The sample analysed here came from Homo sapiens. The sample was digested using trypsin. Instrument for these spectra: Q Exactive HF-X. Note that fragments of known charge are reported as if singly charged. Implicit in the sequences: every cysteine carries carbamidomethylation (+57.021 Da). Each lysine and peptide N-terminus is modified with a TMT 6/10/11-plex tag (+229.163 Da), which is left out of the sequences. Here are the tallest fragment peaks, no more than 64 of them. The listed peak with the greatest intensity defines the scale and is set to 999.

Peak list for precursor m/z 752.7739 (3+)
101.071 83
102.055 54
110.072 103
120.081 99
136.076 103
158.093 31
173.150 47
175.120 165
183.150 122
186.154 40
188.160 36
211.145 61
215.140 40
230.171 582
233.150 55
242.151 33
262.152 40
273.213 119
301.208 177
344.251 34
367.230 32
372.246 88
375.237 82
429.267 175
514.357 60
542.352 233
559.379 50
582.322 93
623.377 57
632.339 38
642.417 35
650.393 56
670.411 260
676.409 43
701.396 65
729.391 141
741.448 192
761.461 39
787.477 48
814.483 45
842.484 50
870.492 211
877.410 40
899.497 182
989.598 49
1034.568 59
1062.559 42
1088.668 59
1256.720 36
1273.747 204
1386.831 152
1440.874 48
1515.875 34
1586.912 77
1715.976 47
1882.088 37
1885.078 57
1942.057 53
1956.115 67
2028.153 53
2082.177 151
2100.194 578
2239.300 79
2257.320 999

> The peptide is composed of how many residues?
17 residues long.

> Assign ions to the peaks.
m/z 175.120: y1 +R
m/z 262.152: y2 +S
m/z 375.237: y3 +L
m/z 632.339: y5 +QE
m/z 989.598: y6 +K
m/z 1088.668: y7 +V
m/z 1273.747: y9 +GQ
m/z 1386.831: y10 +I
m/z 1515.875: y11 +E
m/z 1586.912: y12 +A
m/z 1885.078: y15 +GLQ
m/z 1956.115: y16 +A
m/z 301.208: b1 +A
m/z 372.246: b2 +A
m/z 429.267: b3 +G
m/z 542.352: b4 +L
m/z 670.411: b5 +Q
m/z 741.448: b6 +A
m/z 870.492: b7 +E
m/z 1882.088: b14
m/z 158.093: y1-NH3
m/z 1256.720: y9-NH3
m/z 273.213: a1
m/z 344.251: a2
m/z 514.357: a4
m/z 642.417: a5
m/z 242.151: internal AGL
m/z 101.071: imm. Q
m/z 102.055: imm. E
m/z 230.171: cleaved tag

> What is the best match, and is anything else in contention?
AAGLQAEIGQVKQELSR
Match confidence: high, 99%
Close rivals: nothing close